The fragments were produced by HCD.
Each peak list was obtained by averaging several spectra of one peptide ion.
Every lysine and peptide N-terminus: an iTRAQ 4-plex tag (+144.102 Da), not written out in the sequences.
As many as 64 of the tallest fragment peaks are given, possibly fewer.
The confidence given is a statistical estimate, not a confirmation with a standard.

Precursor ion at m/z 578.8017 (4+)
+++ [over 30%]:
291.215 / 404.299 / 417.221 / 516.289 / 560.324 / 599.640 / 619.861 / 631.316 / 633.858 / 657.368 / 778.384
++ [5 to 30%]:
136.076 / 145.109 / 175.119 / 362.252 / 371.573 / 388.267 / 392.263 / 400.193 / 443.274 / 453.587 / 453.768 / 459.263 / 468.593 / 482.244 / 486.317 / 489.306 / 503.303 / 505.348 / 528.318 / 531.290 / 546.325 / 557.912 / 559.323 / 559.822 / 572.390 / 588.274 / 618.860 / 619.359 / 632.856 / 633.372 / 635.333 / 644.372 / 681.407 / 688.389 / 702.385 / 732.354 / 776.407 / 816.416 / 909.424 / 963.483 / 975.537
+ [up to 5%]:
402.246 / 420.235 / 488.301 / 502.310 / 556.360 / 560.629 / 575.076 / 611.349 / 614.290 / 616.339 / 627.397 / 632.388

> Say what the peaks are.
145.109	intact tag
175.119	y1
400.193	y4-NH3
417.221	y4
420.235	b2
453.768	b5++
468.593	b9+++
486.317	internal-KVN
503.303	b6++
516.289	y5
560.324	b7++
588.274	y10-H2O++
599.640	b12+++
614.290	y6-NH3
631.316	y6
633.858	b8++
702.385	b9++
778.384	y7
909.424	y8

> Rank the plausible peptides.
1. FQVDKVNFHMFDVGGQR [0.99]

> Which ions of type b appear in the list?
b2, b5, b6, b7, b8, b9 and b12.